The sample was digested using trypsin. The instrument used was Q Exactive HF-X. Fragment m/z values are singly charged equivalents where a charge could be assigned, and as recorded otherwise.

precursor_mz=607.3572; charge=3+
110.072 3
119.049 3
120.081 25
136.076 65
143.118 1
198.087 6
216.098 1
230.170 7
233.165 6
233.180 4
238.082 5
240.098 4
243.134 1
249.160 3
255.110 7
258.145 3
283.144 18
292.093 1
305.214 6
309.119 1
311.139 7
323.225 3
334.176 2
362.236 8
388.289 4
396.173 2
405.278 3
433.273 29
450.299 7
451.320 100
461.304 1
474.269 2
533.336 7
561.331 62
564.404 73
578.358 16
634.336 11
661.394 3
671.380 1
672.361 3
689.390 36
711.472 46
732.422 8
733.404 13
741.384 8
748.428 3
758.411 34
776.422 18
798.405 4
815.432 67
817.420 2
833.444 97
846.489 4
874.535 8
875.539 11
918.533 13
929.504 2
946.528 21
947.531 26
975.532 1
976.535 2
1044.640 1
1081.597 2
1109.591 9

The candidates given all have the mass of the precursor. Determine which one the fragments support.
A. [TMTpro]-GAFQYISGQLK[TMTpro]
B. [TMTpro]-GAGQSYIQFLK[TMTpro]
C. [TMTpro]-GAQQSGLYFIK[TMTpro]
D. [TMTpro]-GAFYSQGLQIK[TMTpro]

The answer is [TMTpro]-GAQQSGLYFIK[TMTpro], option C.

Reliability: confident
Fragment annotation: 120.081 -> imm(F), 136.076 -> imm(Y), 198.087 -> int QS-H2O, 216.098 -> int QS, 258.145 -> int SGL, 283.144 -> int YF-CO, 305.214 -> tag ion, 311.139 -> int YF, 334.176 -> int GLY, 362.236 -> b1, 405.278 -> a2, 433.273 -> b2, 451.320 -> y1, 533.336 -> a3, 561.331 -> b3, 564.404 -> y2, 661.394 -> a4, 671.380 -> b4-H2O, 672.361 -> b4-NH3, 689.390 -> b4, 711.472 -> y3, 748.428 -> a5, 758.411 -> b5-H2O, 776.422 -> b5, 815.432 -> b6-H2O, 833.444 -> b6, 874.535 -> y4, 918.533 -> a7, 929.504 -> b7-NH3, 946.528 -> b7, 1044.640 -> y6, 1081.597 -> a8, 1109.591 -> b8